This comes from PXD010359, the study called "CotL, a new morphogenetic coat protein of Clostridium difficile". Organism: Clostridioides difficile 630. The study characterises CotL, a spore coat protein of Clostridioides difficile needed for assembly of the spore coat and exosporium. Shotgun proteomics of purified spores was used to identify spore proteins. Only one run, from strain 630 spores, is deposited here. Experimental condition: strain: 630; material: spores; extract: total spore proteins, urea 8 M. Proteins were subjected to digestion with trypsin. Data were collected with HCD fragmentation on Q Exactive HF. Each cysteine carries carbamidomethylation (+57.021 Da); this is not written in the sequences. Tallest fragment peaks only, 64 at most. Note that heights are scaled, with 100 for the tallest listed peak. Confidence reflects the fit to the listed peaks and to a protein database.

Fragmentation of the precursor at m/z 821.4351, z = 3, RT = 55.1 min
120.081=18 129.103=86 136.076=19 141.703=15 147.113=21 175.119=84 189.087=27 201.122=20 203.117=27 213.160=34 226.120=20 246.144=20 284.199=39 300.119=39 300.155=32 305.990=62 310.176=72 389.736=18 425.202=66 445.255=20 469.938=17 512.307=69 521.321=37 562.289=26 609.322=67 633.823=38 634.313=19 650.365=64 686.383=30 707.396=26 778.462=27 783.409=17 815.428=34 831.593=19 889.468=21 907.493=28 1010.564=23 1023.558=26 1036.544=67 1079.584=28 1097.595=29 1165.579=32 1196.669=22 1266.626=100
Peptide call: DTTVLRPNISVTEEEKEAFKR (confident)
Formula: C106H176N30O37
Calculated mass: 2461.2813 Da
Mass error: +0.9 ppm
Bond coverage: 13 of 20
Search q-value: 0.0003
Source protein: PTS system, xyloside-specific IIB component (xynB, Q184Q6)
Position in protein: 115-135
Measured neutral mass: 2461.283 Da
Stretches of unproven order: D1-V4, L5-R6, P7-N8, A18-K20
Ions assigned: 1266.626 (y10), 175.119 (y1), 1036.544 (y8), 650.365 (y5), 300.119 (b3-H2O), 633.823 (y10^2), 521.321 (y4), 815.428 (parent-H2O^3), 213.160 (VL internal), 1165.579 (y9), 686.383 (b6), 1097.595 (b10), 907.493 (y7), 1079.584 (b10-H2O), 189.087 (a2), 778.462 (y6), 1023.558 (y17^2), 1010.564 (b9), 1196.669 (b11), 445.255 (y7-H2O^2), 201.122 (TV internal), 389.736 (y6^2), 120.081 (F immonium), 783.409 (y13^2)